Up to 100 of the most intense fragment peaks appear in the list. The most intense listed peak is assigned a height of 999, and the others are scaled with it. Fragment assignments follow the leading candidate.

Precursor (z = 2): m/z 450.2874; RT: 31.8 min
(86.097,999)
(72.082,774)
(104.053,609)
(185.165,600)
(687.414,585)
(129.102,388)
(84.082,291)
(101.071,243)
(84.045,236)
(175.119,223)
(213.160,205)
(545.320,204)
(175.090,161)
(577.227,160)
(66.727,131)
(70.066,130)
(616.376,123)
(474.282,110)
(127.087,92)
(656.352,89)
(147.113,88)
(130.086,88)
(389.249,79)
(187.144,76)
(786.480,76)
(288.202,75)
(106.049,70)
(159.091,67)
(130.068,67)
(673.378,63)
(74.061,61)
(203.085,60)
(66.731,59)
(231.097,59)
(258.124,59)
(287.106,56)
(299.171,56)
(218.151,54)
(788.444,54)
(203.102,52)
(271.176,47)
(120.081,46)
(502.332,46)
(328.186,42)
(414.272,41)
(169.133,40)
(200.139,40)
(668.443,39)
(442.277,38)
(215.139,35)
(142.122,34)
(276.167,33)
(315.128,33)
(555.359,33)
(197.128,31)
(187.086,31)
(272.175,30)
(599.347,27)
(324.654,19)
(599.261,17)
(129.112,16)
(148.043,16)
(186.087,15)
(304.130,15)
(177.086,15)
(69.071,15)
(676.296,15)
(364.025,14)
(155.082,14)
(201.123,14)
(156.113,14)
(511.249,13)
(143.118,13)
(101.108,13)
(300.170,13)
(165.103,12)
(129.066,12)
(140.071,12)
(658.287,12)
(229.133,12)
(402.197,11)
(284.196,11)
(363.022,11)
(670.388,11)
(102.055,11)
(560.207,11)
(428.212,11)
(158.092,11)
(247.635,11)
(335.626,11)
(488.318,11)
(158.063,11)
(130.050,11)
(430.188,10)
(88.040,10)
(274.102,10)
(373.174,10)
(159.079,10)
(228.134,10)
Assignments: 175.12 y1 +R, 276.17 y2 +T, 389.25 y3 +I, 502.33 y4 +L, 616.38 y5 +N, 687.41 y6 +A, 786.48 y7 +V, 213.16 b2 +LV, 284.20 b3 +A, 158.09 y1-NH3, 599.35 y5-NH3, 670.39 y6-NH3, 185.17 a2, 186.09 int(AN), 187.14 int(IT-CO), 197.13 int(IT-H2O), 200.14 int(NL-CO), 215.14 int(IT), 228.13 int(NL), 299.17 int(ANL), 72.08 V immonium, 74.06 T immonium, 86.10 L/I immonium, 129.11 R immonium
Rank 1: LVANLITR
How sure: confident
Could also be: -
Mods: none | Monoisotopic mass: 898.5600 Da | Intensity explained: 47% | Protein match: Ribose-phosphate pyrophosphokinase (prs, B8GZV1) | Location: 108-115 | Protein's organism: Caulobacter vibrioides

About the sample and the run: Material from Caulobacter vibrioides was analysed. Sample details: strain: NA1000 derivative; material: cells; extract: anti-FLAG co-immunoprecipitation after formaldehyde crosslinking. Enzyme used for proteolysis: trypsin. Acquisition details: instrument Q Exactive Plus, fragmentation HCD.